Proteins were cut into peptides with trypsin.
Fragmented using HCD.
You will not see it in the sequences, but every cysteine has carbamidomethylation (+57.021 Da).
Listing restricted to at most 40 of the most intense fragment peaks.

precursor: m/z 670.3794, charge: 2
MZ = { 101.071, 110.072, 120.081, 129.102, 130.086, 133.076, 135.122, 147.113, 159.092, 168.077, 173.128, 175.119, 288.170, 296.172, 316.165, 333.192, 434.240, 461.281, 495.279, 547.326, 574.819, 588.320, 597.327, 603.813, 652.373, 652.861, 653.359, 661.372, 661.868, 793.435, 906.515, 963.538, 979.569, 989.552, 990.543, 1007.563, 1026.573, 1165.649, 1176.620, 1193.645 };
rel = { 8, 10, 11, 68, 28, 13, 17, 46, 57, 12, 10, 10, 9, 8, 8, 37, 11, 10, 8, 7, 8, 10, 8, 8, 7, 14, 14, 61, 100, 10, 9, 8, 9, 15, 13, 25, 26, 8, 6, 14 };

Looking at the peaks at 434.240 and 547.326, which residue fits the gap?
The interval measures 113.086 and matches leucine or isoleucine (L/I), residue mass 113.084.

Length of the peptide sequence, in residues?
It has 11 residues.

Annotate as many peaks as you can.
147.113 y(1) +K; 333.192 y(2) +W; 434.240 y(3) +T; 547.326 y(4) +L; 1026.573 y(8); 793.435 b(7); 906.515 b(8) +L; 1007.563 b(9) +T; 1193.645 b(10) +W; 597.327 b(10)^2+; 129.102 y(1)-H2O; 130.086 y(1)-NH3; 316.165 y(2)-NH3; 168.077 b(2)-H2O; 296.172 b(3)-H2O; 989.552 b(9)-H2O; 990.543 b(9)-NH3; 495.279 b(9)-H2O^2+; 1176.620 b(10)-NH3; 588.320 b(10)-H2O^2+; 101.071 a(1); 979.569 a(9); 1165.649 a(10); 661.372 p-H2O^2+; 661.868 p-NH3^2+; 159.092 imm W

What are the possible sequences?
QGKPRPELTWK
ID confidence: near certain, 99%